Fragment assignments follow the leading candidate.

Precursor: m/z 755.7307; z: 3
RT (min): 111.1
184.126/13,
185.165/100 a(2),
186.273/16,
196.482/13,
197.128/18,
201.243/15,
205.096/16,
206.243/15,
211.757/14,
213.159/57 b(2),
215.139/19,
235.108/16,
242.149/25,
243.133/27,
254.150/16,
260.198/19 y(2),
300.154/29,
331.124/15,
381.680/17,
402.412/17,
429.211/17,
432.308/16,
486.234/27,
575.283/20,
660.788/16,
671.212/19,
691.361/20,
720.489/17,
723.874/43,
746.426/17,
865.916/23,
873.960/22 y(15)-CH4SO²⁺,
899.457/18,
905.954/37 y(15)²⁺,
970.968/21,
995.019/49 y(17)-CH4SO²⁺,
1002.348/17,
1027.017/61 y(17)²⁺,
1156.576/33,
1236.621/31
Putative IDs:
1. VILEEEYAAKREEM(ox)LANIK (low)

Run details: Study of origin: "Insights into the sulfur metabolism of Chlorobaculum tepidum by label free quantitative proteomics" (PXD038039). Sample organism: Chlorobaculum tepidum TLS. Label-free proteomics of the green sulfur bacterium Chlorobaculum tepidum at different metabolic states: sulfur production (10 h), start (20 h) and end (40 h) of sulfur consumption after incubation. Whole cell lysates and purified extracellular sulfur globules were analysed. Digested with trypsin. The fragments were produced by HCD.